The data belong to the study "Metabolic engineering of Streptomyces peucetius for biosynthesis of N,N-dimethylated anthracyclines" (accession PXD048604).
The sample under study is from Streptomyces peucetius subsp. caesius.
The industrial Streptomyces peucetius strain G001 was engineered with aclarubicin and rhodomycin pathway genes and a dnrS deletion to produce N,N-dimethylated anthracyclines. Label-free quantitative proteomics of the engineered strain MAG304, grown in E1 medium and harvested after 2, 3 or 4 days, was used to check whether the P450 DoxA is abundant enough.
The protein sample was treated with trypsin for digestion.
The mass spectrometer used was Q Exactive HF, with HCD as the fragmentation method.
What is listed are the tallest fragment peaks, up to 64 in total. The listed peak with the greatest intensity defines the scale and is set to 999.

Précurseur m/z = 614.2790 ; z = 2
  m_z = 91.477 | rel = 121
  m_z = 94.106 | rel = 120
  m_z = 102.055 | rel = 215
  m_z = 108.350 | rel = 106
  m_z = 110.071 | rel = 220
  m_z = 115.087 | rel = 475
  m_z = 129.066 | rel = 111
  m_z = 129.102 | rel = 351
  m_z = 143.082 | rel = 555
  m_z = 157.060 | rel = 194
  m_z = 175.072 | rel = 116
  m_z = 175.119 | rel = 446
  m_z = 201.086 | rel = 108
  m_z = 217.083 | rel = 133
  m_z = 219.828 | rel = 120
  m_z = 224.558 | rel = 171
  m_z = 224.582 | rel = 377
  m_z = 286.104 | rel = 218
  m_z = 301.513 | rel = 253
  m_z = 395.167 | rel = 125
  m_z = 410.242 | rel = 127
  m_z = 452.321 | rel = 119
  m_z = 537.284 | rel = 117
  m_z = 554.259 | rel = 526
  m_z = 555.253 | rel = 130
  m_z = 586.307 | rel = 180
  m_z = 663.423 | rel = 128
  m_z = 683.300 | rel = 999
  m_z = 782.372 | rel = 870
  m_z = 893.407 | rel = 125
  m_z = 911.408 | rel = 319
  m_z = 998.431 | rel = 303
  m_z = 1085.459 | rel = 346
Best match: AASSEVESYER 0.99
Mods: none | Formula: C50H78N14O22 | Monoisotopic mass: 1226.5415 Da | Mass error: +1.6 ppm | Explained intensity: 64% | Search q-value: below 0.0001 | Protein: histidine kinase (OGH68_26225, A0ABY6IC99) | Position in protein: 569-579 | Residues the ladder does not order: S8-E10
Peak identities: 683.300 is y5; 782.372 is y6; 143.082 is b2; 554.259 is y4; 115.087 is a2; 175.119 is y1; 1085.459 is y9; 911.408 is y7; 998.431 is y8; 102.055 is immonium E; 157.060 is internal-SS-H2O; 217.083 is internal-SE; 893.407 is y7-H2O; 175.072 is internal-SS